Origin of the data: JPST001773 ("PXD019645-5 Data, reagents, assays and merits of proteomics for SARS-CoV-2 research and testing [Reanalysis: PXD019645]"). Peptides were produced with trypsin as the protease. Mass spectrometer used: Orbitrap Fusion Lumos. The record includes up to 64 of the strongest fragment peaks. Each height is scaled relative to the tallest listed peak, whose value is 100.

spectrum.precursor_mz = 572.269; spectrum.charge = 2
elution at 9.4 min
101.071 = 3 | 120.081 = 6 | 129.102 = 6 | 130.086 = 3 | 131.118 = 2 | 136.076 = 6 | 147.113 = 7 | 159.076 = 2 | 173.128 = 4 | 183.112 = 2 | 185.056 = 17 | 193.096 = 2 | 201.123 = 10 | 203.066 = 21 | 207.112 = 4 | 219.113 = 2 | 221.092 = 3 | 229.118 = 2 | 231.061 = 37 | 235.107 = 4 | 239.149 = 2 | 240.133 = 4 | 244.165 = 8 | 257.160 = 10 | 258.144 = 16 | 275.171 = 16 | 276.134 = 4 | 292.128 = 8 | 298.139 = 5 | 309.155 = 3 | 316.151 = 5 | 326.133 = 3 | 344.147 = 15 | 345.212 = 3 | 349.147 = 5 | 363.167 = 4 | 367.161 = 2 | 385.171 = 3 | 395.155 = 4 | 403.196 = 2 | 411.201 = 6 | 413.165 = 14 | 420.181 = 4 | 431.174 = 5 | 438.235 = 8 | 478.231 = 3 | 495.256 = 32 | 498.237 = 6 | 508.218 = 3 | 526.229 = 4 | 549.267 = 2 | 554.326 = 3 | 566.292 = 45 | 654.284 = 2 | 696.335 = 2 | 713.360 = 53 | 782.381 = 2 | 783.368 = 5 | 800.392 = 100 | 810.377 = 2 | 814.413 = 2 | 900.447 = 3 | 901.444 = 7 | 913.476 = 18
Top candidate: DDLSFAGYQK
Certainty: 0.99
Modifications: none | Chemical formula: C51H74N12O18 | Theoretical neutral mass: 1142.5244 Da | Explained intensity: 83% | Backbone bonds with an ion: 8 of 9 | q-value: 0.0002
Ions assigned:
- 101.07: Imm-Q
- 120.08: Imm-F
- 129.10: y_1-18
- 130.09: y_1-17
- 136.08: Imm-Y
- 147.11: y_1
- 173.13: internal-LS-28
- 183.11: internal-LS-18
- 193.10: internal-GY-28
- 201.12: internal-LS
- 203.07: a_2
- 207.11: internal-SF-28
- 219.11: internal-FA
- 221.09: internal-GY
- 229.12: internal-DL
- 231.06: b_2
- 235.11: internal-SF
- 257.16: y_2-18
- 258.14: y_2-17
- 275.17: y_2
- 276.13: internal-FAG
- 292.13: internal-YQ
- 316.15: a_3
- 326.13: b_3-18
- 344.15: b_3
- 349.15: internal-GYQ
- 363.17: internal-SFAG
- 413.17: b_4-18
- 431.17: b_4
- 438.24: y_3
- 478.23: y_4-17
- 495.26: y_4
- 549.27: y_5-17
- 566.29: y_5
- 696.34: y_6-17
- 713.36: y_6
- 782.38: y_7-18
- 783.37: y_7-17
- 800.39: y_7
- 913.48: y_8